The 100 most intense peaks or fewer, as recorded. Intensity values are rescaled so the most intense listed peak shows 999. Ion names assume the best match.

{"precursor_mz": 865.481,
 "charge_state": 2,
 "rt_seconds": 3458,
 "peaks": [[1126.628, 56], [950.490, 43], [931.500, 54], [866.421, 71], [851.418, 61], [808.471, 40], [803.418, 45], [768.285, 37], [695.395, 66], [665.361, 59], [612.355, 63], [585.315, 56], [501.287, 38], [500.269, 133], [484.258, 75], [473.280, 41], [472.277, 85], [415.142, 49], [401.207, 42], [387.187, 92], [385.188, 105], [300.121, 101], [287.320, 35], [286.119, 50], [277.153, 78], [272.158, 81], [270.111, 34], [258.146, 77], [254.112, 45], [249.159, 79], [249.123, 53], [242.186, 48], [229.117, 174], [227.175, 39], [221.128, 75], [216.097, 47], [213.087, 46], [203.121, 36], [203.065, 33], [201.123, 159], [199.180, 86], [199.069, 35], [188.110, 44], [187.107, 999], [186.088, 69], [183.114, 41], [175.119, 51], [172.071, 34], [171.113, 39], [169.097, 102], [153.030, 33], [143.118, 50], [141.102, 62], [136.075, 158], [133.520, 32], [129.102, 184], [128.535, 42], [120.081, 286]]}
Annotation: 187.107 -> y2 +PA; 258.146 -> y3 +A; 229.117 -> b2 +VE; 387.187 -> b4 +TG; 500.269 -> b5 +I; 169.097 -> y2-18; 201.123 -> a2; 472.277 -> a5; 143.118 -> GI-28 internal; 171.113 -> GI internal; 199.180 -> II-28 internal; 221.128 -> TF-28 internal; 227.175 -> II internal; 242.186 -> IK internal; 249.123 -> TF internal; 272.158 -> TGI internal; 286.119 -> PGM internal; 385.188 -> PGMV internal; 484.258 -> PGMVV internal; 120.081 -> imm F; 188.110 -> y2 iso1; 473.280 -> a5 iso1
Best candidate: VETGIIKPGMVVTFAPA
Confidence: moderate

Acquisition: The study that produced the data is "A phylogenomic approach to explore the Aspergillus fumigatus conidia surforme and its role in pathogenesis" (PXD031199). Digestion protease: trypsin. Measured on Q Exactive HF.